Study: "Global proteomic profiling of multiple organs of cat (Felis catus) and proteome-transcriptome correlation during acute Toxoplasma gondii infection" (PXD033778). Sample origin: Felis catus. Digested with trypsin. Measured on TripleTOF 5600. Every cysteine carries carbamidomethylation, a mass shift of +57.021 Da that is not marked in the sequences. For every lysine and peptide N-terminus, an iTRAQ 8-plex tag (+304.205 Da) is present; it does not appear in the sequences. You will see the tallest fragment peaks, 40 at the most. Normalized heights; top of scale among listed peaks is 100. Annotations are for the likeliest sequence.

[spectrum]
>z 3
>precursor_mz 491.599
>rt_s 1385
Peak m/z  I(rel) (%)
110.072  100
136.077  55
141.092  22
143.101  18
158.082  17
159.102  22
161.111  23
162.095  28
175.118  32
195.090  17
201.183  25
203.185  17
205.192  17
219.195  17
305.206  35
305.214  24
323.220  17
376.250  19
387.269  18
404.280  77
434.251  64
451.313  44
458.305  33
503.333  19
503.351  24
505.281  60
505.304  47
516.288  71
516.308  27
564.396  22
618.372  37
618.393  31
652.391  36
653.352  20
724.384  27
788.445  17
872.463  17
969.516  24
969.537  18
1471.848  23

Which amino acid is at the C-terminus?
It is arginine (R).

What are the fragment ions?
y1 +R 175.118 | y5 516.288 | y6 +H 653.352 | y7 +A 724.384 | b1 +E 434.251 | b3 +AL 618.372 | Imm-H 110.072 | whole tag 305.214

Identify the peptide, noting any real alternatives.
EALMAHGLGNR
Match confidence: 0.99

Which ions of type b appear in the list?
b1 and b3.

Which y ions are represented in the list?
y1, y5, y6 and y7.

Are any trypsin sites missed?
There are none.